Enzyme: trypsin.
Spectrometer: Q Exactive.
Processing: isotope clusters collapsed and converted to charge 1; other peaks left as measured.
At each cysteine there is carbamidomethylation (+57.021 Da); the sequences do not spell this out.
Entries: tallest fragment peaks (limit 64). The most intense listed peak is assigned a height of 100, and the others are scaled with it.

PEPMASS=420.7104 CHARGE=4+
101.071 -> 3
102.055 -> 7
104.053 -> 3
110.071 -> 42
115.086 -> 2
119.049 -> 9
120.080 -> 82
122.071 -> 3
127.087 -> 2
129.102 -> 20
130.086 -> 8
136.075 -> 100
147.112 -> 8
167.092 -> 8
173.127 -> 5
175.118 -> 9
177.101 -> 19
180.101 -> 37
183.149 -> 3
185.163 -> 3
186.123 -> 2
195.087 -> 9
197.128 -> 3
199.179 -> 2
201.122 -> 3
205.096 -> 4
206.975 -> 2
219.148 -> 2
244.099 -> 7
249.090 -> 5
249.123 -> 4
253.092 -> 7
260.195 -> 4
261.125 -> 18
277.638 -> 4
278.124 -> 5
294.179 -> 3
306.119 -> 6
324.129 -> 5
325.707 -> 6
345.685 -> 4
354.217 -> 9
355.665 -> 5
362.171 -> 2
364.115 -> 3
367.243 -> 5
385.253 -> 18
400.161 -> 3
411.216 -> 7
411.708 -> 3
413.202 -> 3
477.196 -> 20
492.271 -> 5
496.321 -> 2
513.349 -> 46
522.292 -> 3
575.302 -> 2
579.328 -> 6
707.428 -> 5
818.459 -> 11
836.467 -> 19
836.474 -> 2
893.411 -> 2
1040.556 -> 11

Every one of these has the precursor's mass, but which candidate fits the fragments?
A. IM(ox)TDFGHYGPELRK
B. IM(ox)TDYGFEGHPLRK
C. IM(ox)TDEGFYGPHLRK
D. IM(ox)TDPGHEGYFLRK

(B)

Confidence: 99%
Assignments: 136.075 -> immonium Y; 120.080 -> immonium F; 513.349 -> y4; 110.071 -> immonium H; 477.196 -> b4; 129.102 -> y1-H2O; 177.101 -> GF-CO internal; 261.125 -> b2; 818.459 -> y7-H2O; 1040.556 -> y9; 195.087 -> GH internal; 354.217 -> y6^2+; 147.112 -> y1; 130.086 -> y1-NH3; 167.092 -> GH-CO internal; 102.055 -> immonium E; 325.707 -> y5^2+; 306.119 -> EGH-H2O internal; 324.129 -> EGH internal; 367.243 -> PLR internal; 249.090 -> M(ox)T internal; 707.428 -> y6; 492.271 -> y8^2+; 205.096 -> GF internal; 104.053 -> immonium M; 413.202 -> b4-CH4SO; 364.115 -> M(ox)TD internal; 197.128 -> b2-CH4SO; 362.171 -> b3; 836.474 -> y7; 496.321 -> y4-NH3